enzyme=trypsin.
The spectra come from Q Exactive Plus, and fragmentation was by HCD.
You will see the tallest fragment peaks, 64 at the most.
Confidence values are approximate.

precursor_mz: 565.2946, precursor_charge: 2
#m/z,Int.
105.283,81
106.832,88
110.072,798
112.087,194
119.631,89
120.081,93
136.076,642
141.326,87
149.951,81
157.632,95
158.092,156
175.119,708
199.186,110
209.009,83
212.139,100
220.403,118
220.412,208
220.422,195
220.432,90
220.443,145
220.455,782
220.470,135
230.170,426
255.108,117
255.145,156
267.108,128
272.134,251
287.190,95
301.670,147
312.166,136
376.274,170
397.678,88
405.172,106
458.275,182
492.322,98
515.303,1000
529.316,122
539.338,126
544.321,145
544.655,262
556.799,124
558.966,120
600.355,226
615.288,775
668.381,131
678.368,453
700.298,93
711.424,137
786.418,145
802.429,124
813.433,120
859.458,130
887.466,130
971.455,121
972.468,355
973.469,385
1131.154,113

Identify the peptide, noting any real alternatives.
  [TMT6plex]-GLDYYNR (confidence 0.85)
  something unlisted (confidence 0.15)

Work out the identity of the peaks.
175.119 y1+, 615.288 y4+, 287.190 b1+, 515.303 b3+, 678.368 b4+, 158.092 y1-NH3+, 272.134 y2-NH3+, 112.087 immonium R-NH3, 136.076 immonium Y, 230.170 cleaved tag